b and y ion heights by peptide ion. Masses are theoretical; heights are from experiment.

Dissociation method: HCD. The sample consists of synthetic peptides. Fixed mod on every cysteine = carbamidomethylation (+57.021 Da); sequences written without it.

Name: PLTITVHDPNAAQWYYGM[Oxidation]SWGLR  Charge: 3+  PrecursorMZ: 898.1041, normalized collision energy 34
175.119 45 y1
211.144 100 b2
288.203 10 y2
312.192 58 b3
345.224 32 y3
425.276 9 b4
439.243 13 b8 2+
526.324 9 b5
531.304 36 y4
544.790 40 b10 2+
580.309 50 b11 2+
615.828 20 b12 2+
618.336 37 y5
625.392 7 b6
679.857 29 b13 2+
762.451 20 b7
765.371 15 y6
772.896 15 b14 2+
822.393 93 y7
877.478 72 b8
985.456 97 y8
1088.573 16 b10
1148.519 75 y9
1159.611 25 b11
1230.648 50 b12
1334.599 36 y10
1358.706 45 b13
1462.657 9 y11

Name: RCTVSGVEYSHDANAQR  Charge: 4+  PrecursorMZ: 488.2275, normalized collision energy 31
175.119 9 y1
209.597 1 b3 2+
302.647 5 b5 2+
317.139 2 b2
406.194 13 y7 2+
418.187 18 b3
449.710 10 y8 2+
488.258 100 y4
517.255 11 b4
531.242 16 y9 2+
559.295 8 y5
595.763 23 y10 2+
604.287 6 b5
645.297 8 y11 2+
661.309 21 b6
673.808 8 y12 2+
674.322 18 y6
717.324 17 y13 2+
760.377 6 b7
811.381 6 y7
898.413 8 y8
1061.476 2 y9

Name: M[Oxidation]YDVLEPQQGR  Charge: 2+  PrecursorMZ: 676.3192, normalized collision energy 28
175.119 4 y1
232.140 6 y2
293.159 1 y5 2+
311.106 31 b2
360.199 4 y3
426.133 42 b3
488.258 2 y4
525.201 22 b4
585.310 100 y5
638.285 7 b5
714.353 44 y6
767.328 6 b6
827.437 60 y7
926.505 23 y8
1041.532 36 y9

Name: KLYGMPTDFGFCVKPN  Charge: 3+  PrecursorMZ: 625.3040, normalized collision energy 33
133.061 20 y1
230.114 100 y2
242.186 9 b2
309.157 26 y5 2+
358.208 49 y3
382.692 17 y6 2+
396.210 2 b7 2+
405.250 10 b3
453.723 2 b8 2+
457.277 32 y4
462.271 5 b4
484.737 3 y8 2+
555.768 2 b10 2+
593.312 64 b5
617.308 64 y5
641.300 6 y11 2+
690.364 3 b6
764.376 18 y6
791.412 5 b7
821.397 29 y7
906.439 46 b8
968.466 5 y8
1053.507 5 b9
1083.493 5 y9
1110.529 16 b10
1184.541 2 y10
1257.597 2 b11

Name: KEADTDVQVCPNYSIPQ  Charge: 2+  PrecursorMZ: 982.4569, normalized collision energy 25
147.076 5 y1
244.129 100 y2
357.213 2 y3
660.284 1 b6
679.306 1 b12 2+
759.352 4 b7
760.838 3 b13 2+
804.354 2 b14 2+
818.404 3 y7
860.896 1 b15 2+
887.411 3 b8
909.422 1 b16 2+
978.435 3 y8
986.479 9 b9
1146.510 7 b10
1720.785 3 b15

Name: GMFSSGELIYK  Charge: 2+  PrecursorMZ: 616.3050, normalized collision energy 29
147.113 8 y1
189.069 26 b2
310.176 27 y2
336.138 12 b3
405.224 1 y7 2+
423.170 4 b4
423.260 10 y3
448.740 1 y8 2+
522.274 8 y9 2+
536.344 9 y4
665.387 4 y5
696.266 1 b7
722.408 30 y6
809.440 63 y7
896.472 100 y8
922.434 2 b9
1043.541 61 y9

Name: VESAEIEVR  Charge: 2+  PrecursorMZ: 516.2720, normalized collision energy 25
175.119 2 y1
229.118 48 b2
274.187 5 y2
316.150 6 b3
323.182 1 y5 2+
358.701 1 y6 2+
387.187 1 b4
403.230 8 y3
466.738 2 y8 2+
629.314 1 b6
645.357 14 y5
716.394 12 y6
758.357 1 b7
803.426 100 y7
857.425 1 b8
932.468 13 y8

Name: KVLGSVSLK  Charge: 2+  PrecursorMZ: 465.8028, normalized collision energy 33
147.113 19 y1
228.171 8 b2
260.197 9 y2
341.255 3 b3
347.229 22 y3
446.297 4 y4
485.308 2 b5
533.329 5 y5
584.377 3 b6
590.351 32 y6
671.409 5 b7
703.435 100 y7
784.493 4 b8
802.503 44 y8

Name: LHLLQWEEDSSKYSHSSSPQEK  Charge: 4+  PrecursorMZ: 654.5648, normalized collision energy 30
147.113 35 y1
251.150 100 b2
276.155 11 y2
364.234 63 b3
396.232 5 b6 2+
477.318 17 b4
484.564 10 y13 3+
501.267 24 y4
565.920 7 y15 3+
575.262 11 y10 2+
588.299 19 y5
605.377 44 b5
608.934 9 y16 3+
626.304 40 b10 2+
639.310 16 y11 2+
670.961 8 y17 3+
675.331 23 y6
682.826 15 y12 2+
726.342 27 y13 2+
762.363 35 y7
783.855 39 y14 2+
789.036 10 y20 3+
791.456 23 b6
848.376 50 y15 2+
899.422 12 y8
912.898 32 y16 2+
920.499 15 b7
1005.937 24 y17 2+

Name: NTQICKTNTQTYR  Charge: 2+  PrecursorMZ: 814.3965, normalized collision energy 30
175.119 7 y1
216.098 7 b2
344.156 40 b3
439.230 7 y3
457.241 18 b4
567.289 6 y4
586.280 7 y9 2+
642.822 8 y10 2+
668.336 7 y5
706.851 29 y11 2+
757.375 26 y12 2+
782.379 24 y6
883.427 54 y7
1011.522 32 y8
1171.552 100 y9
1284.636 44 y10
1412.695 9 y11

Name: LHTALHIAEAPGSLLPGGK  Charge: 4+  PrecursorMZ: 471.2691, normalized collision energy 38
131.081 3 y3 2+
147.113 26 y1
179.608 11 y4 2+
204.134 15 y2
251.150 28 b2
261.156 39 y3
337.193 17 b6 2+
358.208 100 y4
393.735 6 b7 2+
423.235 5 b4
429.253 8 b8 2+
471.293 54 y5
493.775 18 b9 2+
529.293 21 b10 2+
536.319 10 b5
673.378 10 b6
786.462 6 b7
857.499 3 b8
986.542 8 b9
1057.579 16 b10

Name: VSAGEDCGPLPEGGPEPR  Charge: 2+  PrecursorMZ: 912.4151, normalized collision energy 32
175.119 2 y1
187.108 3 b2
272.172 23 y2
315.166 2 b4
444.209 3 b5
498.267 5 y4
555.289 7 y5
559.236 2 b6
612.310 25 y6
719.266 1 b7
741.353 5 y7
776.288 2 b8
819.365 2 y16 2+
838.405 100 y8
862.881 2 y17 2+
951.489 4 y9
986.425 3 b10
1048.542 29 y10
1105.564 38 y11
1265.594 17 y12
1380.621 18 y13
1509.664 2 y14
1566.685 6 y15

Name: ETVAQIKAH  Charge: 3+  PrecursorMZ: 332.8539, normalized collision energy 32
156.077 100 y1
178.108 1 y3 2+
227.114 61 y2
234.650 2 y4 2+
298.679 8 y5 2+
334.198 40 y6 2+
355.209 43 y3
383.732 4 y7 2+
468.293 56 y4
596.352 10 y5
667.389 18 y6

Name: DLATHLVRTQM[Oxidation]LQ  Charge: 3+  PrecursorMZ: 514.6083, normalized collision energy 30
147.076 87 y1
229.118 17 b2
260.160 13 y2
300.155 4 b3
326.177 2 b6 2+
453.761 2 b8 2+
568.315 41 b10 2+
571.311 7 y9 2+
621.835 3 y10 2+
641.832 100 b11 2+
651.346 6 b6
657.353 11 y11 2+
698.374 25 b12 2+
750.414 3 b7
792.403 2 y6
891.472 3 y7
1004.556 2 y8